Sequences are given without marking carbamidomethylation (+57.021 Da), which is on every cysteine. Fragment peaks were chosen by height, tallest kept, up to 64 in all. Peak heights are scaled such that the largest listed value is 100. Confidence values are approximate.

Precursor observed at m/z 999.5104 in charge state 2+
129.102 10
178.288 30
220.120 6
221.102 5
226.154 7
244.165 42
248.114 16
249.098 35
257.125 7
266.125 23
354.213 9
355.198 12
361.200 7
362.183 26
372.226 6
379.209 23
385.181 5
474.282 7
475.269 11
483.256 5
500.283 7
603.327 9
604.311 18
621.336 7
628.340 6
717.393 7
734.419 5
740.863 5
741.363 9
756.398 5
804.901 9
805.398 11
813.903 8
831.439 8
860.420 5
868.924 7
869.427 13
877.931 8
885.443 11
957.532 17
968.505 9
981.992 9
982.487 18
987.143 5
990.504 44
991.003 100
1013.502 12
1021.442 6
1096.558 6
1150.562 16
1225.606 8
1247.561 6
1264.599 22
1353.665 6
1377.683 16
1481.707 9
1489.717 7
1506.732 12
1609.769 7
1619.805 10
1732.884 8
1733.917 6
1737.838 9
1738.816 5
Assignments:
m/z 244.165: y2
m/z 372.226: y3
m/z 500.283: y4
m/z 628.340: y5
m/z 756.398: y6
m/z 885.443: y7
m/z 1013.502: y8
m/z 1150.562: y9
m/z 1264.599: y10
m/z 1377.683: y11
m/z 1506.732: y12
m/z 1619.805: y13
m/z 1732.884: y14
m/z 266.125: b2
m/z 379.209: b3
m/z 621.336: b5
m/z 734.419: b6
m/z 813.903: b13++
m/z 877.931: b14++
m/z 129.102: y1-H2O
m/z 226.154: y2-H2O
m/z 354.213: y3-H2O
m/z 355.198: y3-NH3
m/z 483.256: y4-NH3
m/z 248.114: b2-H2O
m/z 249.098: b2-NH3
m/z 361.200: b3-H2O
m/z 362.183: b3-NH3
m/z 474.282: b4-H2O
m/z 475.269: b4-NH3
m/z 603.327: b5-H2O
m/z 604.311: b5-NH3
m/z 717.393: b6-NH3
m/z 831.439: b7-NH3
m/z 1096.558: b9-NH3
m/z 1225.606: b10-NH3
m/z 1353.665: b11-NH3
m/z 1481.707: b12-NH3
m/z 740.863: b12-H2O++
m/z 741.363: b12-NH3++
m/z 1609.769: b13-NH3
m/z 804.901: b13-H2O++
m/z 1737.838: b14-NH3
m/z 868.924: b14-H2O++
m/z 869.427: b14-NH3++
m/z 990.504: precursor-H2O++
m/z 991.003: precursor-NH3++
m/z 257.125: int(QQ)
m/z 385.181: int(QQQ)
m/z 805.398: b13-H2O++ M+1
Likeliest peptide: QHLLEINHQEQQQQPK - 0.99
Modified residues: none
Precursor mass error: -0.8 ppm
Explained intensity: 84%
Bond coverage: 13 of 15
Protein match: WD repeat-containing protein 62 (Wdr62, Q3U3T8)
Protein positions: 754-769

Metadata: Sample origin: Mus musculus. Sample details: material: chromatoid body from testis; genotype: control (Smg6 floxed, Ngn3-Cre negative); extract: DDX4 immunoprecipitation (chromatoid body isolation). The proteins were cleaved with trypsin. Setup: LTQ Orbitrap Elite, HCD.